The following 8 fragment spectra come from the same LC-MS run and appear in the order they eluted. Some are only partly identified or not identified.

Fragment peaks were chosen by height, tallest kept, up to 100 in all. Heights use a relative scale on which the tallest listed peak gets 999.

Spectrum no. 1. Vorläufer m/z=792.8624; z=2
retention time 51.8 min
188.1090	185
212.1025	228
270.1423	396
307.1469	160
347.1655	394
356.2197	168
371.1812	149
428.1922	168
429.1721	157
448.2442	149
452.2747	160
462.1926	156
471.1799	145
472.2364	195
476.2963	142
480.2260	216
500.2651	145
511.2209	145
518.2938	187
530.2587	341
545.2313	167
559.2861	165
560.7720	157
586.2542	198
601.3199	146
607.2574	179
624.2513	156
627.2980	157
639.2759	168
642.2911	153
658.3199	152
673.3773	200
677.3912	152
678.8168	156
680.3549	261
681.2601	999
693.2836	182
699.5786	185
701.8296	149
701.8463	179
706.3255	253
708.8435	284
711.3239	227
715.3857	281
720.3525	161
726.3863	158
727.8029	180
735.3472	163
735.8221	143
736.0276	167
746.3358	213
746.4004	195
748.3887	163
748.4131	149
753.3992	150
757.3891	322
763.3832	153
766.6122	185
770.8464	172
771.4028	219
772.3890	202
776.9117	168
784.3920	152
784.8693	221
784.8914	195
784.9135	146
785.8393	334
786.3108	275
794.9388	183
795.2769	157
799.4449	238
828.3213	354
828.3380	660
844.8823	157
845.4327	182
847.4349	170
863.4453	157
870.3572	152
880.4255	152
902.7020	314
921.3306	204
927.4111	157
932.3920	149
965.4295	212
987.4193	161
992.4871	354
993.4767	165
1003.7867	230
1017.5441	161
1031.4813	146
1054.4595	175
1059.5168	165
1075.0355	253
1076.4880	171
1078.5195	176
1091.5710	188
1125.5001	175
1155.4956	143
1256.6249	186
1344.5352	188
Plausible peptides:
1. LKDDWVFGDAMC[+57.0215]K 0.99
Monoisotopic mass: 1583.7112 Da | Mass error: -0.6 ppm | Taxon: Homo sapiens | Neutral mass: 1583.710 Da
Fragment matches: 307.1469 y2+ | 624.2513 y5+ | 681.2601 y6+ | 828.3380 y7+ | 927.4111 y8+ | 472.2364 b4+ | 658.3199 b5+ | 757.3891 b6+ | 1076.4880 b9+ | 727.8029 y12-NH3++

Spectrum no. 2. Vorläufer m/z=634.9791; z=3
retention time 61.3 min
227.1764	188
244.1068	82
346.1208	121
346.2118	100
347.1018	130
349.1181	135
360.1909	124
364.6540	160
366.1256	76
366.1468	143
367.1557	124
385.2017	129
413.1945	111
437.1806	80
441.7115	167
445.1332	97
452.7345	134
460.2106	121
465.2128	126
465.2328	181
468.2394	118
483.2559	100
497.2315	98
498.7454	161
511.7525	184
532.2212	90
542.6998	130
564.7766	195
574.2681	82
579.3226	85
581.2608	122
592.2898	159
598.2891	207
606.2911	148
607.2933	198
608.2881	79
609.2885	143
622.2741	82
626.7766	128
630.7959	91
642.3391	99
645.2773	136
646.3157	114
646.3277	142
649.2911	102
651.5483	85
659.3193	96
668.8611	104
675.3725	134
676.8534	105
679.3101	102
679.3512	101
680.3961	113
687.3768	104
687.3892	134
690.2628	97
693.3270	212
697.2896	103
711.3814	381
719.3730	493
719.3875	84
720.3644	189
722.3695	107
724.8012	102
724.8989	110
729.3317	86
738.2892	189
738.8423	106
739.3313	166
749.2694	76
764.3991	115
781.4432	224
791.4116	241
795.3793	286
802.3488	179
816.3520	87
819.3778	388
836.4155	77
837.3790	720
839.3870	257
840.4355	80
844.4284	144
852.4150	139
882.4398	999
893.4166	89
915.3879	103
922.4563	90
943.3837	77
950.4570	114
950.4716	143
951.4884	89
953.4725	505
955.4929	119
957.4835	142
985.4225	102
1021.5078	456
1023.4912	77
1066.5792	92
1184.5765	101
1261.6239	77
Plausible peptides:
1. NNHVLDSGLAYIC[+57.0215]EGLK 0.99
Monoisotopic mass: 1901.9305 Da | Mass error: -7.9 ppm | Taxon: Homo sapiens | Neutral mass: 1901.915 Da
Fragment matches: 606.2911 y5+ | 719.3730 y6+ | 360.1909 y6++ | 882.4398 y7+ | 953.4725 y8+ | 1066.5792 y9+ | 366.1468 b3+ | 465.2128 b4+ | 693.3270 b6+ | 837.3790 b8+ | 950.4716 b9+ | 1021.5078 b10+ | 1184.5765 b11+ | 729.3317 b13++ | 468.2394 y8-H2O++ | 819.3778 b8-H2O+ | 347.1018 C[+57.0215]EG internal | 437.1806 YIC[+57.0215] internal

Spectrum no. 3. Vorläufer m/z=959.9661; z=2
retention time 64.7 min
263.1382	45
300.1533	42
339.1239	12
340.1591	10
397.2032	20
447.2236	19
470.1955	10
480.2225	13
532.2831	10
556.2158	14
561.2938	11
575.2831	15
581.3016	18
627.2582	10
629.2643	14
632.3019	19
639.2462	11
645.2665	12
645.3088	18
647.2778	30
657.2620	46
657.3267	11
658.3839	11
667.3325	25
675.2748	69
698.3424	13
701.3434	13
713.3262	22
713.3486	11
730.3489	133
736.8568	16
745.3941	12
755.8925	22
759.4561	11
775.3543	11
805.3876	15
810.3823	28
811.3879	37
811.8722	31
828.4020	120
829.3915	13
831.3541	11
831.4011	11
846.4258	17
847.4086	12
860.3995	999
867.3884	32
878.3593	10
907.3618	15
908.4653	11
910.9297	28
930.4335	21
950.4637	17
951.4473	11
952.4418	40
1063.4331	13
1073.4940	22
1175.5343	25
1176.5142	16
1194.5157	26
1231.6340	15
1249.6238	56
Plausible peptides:
1. DAIFQGLTQDQGFYTSK 0.90
Monoisotopic mass: 1917.9109 Da | Mass error: +3.5 ppm | Taxon: Homo sapiens | Neutral mass: 1917.918 Da
Fragment matches: 1073.4940 y9+ | 736.8568 y13++ | 810.3823 y14++ | 300.1533 b3+ | 447.2236 b4+ | 575.2831 b5+ | 632.3019 b6+ | 745.3941 b7+ | 846.4258 b8+ | 951.4473 precursor-NH3++

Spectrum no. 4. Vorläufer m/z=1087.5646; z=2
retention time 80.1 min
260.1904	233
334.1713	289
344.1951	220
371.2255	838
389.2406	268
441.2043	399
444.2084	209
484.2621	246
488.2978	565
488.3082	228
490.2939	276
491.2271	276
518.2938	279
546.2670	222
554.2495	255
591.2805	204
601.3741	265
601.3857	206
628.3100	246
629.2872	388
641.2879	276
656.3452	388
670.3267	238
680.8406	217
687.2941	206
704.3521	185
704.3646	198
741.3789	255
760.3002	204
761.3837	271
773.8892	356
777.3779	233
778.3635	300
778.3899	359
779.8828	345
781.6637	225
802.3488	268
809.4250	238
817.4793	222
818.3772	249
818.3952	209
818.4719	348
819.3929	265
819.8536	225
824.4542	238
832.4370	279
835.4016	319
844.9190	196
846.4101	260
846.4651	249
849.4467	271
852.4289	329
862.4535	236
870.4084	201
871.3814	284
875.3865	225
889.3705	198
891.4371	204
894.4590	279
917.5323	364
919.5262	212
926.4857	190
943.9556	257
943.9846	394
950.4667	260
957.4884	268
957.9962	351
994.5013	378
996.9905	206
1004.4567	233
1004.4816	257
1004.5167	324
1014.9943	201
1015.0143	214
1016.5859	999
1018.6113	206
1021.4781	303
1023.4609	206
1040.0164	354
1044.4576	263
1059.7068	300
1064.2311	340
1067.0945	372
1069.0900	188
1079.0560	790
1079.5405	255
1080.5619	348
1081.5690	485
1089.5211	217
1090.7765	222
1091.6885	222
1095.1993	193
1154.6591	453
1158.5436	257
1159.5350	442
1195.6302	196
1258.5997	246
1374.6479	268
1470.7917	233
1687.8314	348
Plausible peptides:
1. FLSENLMWHVTSQIVELK 0.99
Monoisotopic mass: 2173.1242 Da | Mass error: -4.4 ppm | Taxon: Homo sapiens | Neutral mass: 2173.115 Da
Fragment matches: 389.2406 y3+ | 488.3082 y4+ | 601.3857 y5+ | 917.5323 y8+ | 1016.5859 y9+ | 1470.7917 y12+ | 849.4467 y14++ | 957.4884 y16++ | 591.2805 b5+ | 704.3646 b6+ | 835.4016 b7+ | 1021.4781 b8+ | 1158.5436 b9+ | 371.2255 y3-H2O+ | 818.3772 b7-NH3+ | 1004.4567 b8-NH3+ | 778.3635 b13-H2O++ | 1079.0560 precursor-NH3++ | 444.2084 LSEN internal | 957.9962 y16++ isotope

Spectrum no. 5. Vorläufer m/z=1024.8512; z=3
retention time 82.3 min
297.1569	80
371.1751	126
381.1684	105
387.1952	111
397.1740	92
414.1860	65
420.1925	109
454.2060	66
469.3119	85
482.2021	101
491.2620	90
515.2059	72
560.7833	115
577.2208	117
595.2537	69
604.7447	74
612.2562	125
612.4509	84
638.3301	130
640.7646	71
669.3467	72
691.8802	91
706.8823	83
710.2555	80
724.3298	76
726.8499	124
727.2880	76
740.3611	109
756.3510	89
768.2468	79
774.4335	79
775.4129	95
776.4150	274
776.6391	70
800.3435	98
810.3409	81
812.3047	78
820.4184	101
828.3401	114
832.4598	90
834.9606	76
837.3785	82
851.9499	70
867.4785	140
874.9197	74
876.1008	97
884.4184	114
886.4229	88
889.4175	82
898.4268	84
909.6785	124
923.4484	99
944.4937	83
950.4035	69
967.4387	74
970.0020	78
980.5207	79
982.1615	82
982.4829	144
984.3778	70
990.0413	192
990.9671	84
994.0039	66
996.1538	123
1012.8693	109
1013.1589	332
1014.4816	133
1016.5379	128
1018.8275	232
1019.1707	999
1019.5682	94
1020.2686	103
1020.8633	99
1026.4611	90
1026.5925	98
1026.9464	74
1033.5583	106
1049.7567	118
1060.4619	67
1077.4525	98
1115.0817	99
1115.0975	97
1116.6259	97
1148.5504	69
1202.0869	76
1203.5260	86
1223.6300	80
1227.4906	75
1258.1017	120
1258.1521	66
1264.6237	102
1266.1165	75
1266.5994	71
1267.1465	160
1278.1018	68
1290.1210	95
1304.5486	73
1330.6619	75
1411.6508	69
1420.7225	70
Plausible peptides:
1. QPSTQSDTYSMLALGNVWLQTLHQPTR 0.60
Neutral mass: 3071.532 Da
Fragment matches: 638.3301 y5+ | 980.5207 y8+ | 775.4129 y13++ | 867.4785 y15++ | 1266.1165 y22++ | 397.1740 b4-NH3+ | 612.2562 b6-NH3+ | 727.2880 b7-NH3+ | 828.3401 b8-NH3+ | 1077.4525 b10-H2O+ | 1278.1018 b23-NH3++ | 1018.8275 precursor-H2O+++ | 1019.1707 precursor-NH3+++

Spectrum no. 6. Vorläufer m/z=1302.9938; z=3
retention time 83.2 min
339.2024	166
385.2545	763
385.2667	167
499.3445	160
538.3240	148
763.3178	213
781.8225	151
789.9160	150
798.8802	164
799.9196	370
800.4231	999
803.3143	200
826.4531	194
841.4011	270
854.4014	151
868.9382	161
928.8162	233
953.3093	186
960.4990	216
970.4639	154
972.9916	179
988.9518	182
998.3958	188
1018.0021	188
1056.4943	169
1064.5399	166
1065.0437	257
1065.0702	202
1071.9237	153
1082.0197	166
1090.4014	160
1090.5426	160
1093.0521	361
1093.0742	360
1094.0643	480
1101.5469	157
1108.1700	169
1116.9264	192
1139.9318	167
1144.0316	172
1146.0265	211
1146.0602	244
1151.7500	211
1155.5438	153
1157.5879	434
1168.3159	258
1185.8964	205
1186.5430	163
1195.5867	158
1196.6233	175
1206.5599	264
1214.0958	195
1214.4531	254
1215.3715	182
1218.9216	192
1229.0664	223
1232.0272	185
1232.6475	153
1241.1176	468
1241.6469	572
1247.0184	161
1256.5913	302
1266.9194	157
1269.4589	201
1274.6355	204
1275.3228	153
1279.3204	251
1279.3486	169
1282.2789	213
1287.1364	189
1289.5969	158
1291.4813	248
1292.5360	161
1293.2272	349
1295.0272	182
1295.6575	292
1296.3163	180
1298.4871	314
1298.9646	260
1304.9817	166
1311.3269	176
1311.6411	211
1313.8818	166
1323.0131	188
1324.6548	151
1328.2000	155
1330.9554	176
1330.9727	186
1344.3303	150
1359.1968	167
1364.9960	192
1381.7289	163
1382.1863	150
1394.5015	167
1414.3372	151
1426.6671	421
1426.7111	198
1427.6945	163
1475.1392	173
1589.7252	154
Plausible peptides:
1. GLVGGQEEASQEAGLPAGAGPSPTFPALGIGMDSC[+57.0215]VIPLR 0.60
Neutral mass: 3905.960 Da
Fragment matches: 385.2545 y3+ | 1090.5426 y9+ | 799.9196 y15++ | 1064.5399 y20++ | 1093.0521 y21++ | 1241.1176 y25++ | 841.4011 b9+ | 1056.4943 b11+ | 1256.5913 b13+ | 1426.6671 b15+ | 826.4531 y7-H2O+ | 1065.0437 y20++ isotope

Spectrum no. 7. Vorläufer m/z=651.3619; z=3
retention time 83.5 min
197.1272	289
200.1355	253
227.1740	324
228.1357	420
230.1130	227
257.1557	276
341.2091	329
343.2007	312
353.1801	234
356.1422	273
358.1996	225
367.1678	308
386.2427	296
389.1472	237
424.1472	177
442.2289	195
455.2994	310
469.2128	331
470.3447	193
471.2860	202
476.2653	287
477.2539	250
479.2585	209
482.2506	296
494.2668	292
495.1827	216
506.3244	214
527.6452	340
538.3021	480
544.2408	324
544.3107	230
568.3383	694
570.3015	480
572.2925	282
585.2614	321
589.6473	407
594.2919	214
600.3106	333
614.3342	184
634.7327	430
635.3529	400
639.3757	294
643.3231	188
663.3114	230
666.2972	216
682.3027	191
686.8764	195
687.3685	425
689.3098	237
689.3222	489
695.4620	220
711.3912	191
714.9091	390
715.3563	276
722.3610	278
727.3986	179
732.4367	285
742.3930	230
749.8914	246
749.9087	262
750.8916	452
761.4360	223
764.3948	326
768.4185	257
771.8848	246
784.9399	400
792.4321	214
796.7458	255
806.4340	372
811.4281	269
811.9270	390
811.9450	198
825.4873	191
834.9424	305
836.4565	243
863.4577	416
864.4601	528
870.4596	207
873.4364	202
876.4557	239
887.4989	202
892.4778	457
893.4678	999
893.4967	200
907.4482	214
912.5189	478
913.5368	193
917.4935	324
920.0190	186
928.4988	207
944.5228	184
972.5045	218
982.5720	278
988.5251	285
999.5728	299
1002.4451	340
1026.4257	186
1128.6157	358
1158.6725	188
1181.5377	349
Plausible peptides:
1. IINIQEIESSMHALLLK 0.90
Monoisotopic mass: 1951.0812 Da | Mass error: -8.9 ppm | Taxon: Homo sapiens | Neutral mass: 1951.064 Da
Fragment matches: 825.4873 y7+ | 912.5189 y8+ | 999.5728 y9+ | 1128.6157 y10+ | 749.9087 y13++ | 806.4340 y14++ | 863.4577 y15++ | 920.0190 y16++ | 227.1740 b2+ | 711.3912 b6+

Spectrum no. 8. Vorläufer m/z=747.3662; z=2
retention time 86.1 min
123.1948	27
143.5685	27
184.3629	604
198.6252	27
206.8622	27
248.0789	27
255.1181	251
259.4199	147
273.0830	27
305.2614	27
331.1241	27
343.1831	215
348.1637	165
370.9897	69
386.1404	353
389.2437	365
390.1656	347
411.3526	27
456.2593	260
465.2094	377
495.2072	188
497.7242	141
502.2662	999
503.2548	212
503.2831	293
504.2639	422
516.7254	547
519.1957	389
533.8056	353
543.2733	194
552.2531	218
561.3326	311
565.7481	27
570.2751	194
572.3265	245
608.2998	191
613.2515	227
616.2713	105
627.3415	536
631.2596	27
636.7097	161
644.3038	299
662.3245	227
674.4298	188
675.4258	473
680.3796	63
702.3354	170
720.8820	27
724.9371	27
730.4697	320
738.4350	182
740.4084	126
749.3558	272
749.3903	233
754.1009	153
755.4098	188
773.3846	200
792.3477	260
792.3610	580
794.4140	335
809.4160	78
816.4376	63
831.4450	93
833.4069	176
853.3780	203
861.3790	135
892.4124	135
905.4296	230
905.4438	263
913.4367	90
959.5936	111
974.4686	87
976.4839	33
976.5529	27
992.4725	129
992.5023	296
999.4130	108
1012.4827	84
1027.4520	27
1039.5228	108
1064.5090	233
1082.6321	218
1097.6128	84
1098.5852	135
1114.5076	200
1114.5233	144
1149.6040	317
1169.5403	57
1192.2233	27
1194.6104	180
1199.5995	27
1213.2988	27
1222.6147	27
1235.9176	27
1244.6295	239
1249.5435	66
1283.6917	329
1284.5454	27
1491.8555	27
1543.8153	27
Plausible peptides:
1. M[+15.9949]ELLMSALSPC[+57.0215]LL 0.98
Monoisotopic mass: 1492.7339 Da | Mass error: -10.8 ppm | Taxon: Homo sapiens | Neutral mass: 1492.718 Da
Fragment matches: 502.2662 y4+ | 390.1656 b3+ | 503.2548 b4+ | 792.3610 b7+ | 905.4438 b8+ | 992.4725 b9+ | 1249.5435 b11+ | 755.4098 y7-H2O+ | 616.2713 b5-H2O+ | 974.4686 b9-H2O+

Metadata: The sample under study is from Homo sapiens. Sample conditions: material: esophagogastric junction tissue. Enzyme: trypsin. Note that the instrument was autoflex.